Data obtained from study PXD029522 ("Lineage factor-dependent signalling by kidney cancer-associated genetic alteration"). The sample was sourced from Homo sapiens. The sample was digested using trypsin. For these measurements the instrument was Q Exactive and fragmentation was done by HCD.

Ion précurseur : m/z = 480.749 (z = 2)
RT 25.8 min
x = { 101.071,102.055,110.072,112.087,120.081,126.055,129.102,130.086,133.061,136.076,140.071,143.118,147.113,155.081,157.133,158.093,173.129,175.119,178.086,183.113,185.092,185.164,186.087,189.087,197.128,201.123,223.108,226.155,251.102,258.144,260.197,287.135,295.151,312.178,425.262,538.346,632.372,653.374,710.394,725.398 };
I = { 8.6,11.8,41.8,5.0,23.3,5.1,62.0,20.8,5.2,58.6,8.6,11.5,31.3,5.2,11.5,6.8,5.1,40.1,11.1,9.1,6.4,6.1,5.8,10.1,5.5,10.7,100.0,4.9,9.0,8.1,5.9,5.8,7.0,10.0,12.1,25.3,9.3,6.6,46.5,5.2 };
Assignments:
* 175.119 = y1
* 312.178 = y2
* 425.262 = y3
* 538.346 = y4
* 653.374 = y5
* 710.394 = y6
* 251.102 = b2
* 158.093 = y1-NH3
* 295.151 = y2-NH3
* 223.108 = a2
* 110.072 = H immonium
* 112.087 = R-NH3 immonium
* 136.076 = Y immonium
Hits: {"SYGDILHR": "99%"}
Modifications: none | Monoisotopic mass: 959.4825 Da | Intensity explained: 54% | Bond coverage: 6 of 7 | From protein: Integrator complex subunit 10 (INTS10, Q9NVR2) | Species: Homo sapiens | Measured neutral mass: 959.483 Da